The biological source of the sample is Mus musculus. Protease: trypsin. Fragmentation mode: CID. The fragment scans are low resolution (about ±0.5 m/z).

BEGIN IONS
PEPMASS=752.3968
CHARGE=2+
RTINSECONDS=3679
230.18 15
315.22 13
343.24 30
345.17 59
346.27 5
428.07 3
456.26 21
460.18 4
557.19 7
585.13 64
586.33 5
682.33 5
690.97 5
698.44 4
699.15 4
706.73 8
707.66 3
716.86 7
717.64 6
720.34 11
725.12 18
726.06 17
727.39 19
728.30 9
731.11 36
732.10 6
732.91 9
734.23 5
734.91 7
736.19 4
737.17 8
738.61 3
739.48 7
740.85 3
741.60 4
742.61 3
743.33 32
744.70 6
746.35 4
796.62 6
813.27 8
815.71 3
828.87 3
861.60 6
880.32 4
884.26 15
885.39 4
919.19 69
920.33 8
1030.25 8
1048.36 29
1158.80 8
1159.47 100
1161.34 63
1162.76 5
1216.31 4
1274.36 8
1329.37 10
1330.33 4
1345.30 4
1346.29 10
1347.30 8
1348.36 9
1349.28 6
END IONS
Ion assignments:
y3	345.17
y8	919.19
y9	1048.36
y10	1161.34
b1	343.24
b2	456.26
b3	585.13
b4	682.33
b5	813.27
b6	884.26
b8	1159.47
b9	1216.31
b10	1329.37
y9-H2O	1030.25
a1	315.22
a2	428.07
a3	557.19
precursor-H2O(2+)	743.33
b3 M+1	586.33
b6 M+1	885.39
y8 M+1	920.33
b10 M+1	1330.33
Best candidate: [TMT6plex]-IIEPMAC[Carbamidomethyl]DGLR
Chance of being right: 99%
Molecular formula: C61[13C]4H111N16[15N]O19S2 | Theoretical neutral mass: 1502.7788 Da | Intensity explained: 64% | Cleavages seen: 9 of 10 | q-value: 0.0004 | Species: Mus musculus | Precursor neutral mass: 1502.779 Da | Residues whose order the peaks leave open: C7-D8